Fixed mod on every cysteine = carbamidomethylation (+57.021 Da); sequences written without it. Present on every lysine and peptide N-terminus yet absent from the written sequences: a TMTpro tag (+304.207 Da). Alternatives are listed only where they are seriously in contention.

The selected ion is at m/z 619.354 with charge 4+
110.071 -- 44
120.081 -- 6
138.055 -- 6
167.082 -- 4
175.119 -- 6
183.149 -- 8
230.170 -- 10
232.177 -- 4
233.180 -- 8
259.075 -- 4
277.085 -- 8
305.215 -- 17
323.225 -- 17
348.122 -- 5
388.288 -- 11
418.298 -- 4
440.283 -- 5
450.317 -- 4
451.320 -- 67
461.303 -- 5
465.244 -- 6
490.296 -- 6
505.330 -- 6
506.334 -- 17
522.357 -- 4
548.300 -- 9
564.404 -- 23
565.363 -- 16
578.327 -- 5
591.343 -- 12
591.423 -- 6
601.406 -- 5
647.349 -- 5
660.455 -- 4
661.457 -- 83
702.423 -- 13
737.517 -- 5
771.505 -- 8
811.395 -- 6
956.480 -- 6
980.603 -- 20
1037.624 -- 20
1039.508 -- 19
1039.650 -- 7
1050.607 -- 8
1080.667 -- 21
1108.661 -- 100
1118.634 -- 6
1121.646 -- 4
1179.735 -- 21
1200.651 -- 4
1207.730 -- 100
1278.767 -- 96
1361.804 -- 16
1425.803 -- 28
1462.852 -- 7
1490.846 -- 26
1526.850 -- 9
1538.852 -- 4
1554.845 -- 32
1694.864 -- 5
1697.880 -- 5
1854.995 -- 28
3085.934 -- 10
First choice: KQDGAVAM(ox)EMQPLK (0.75); or KQDGAVAMEM(ox)QPLK (0.25)
These differ only in where the modification sits.
From protein: Plasma membrane calcium-transporting ATPase 3 (Atp2b3, Q64568); Measured neutral mass: 2473.387 Da
Labelled peaks under the best match:
- b5, 1108.661
- b6, 1207.730
- b7, 1278.767
- y3, 661.457
- y1, 451.320
- b9, 1554.845
- b8, 1425.803
- b9-CH4SO, 1490.846
- y2, 564.404
- a5, 1080.667
- a6, 1179.735
- b3, 980.603
- b4, 1037.624
- whole tag, 305.215
- b8-CH4SO, 1361.804
- a9, 1526.850
- y4-H2O, 771.505
- internal M(ox)E, 277.085
- internal AM(ox)E, 348.122
- b1, 737.517
- internal M(ox)E-H2O, 259.075

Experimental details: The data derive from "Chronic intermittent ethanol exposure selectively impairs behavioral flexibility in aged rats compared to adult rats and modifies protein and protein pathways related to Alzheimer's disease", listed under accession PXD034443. Sample from Rattus norvegicus. The sample: material: hippocampus; time: aged (70 weeks old at start); tmt mix: ethanol gavage and water gavage rats; fraction: 8. The peptides result from digestion with trypsin. Instrument of acquisition: Q Exactive HF.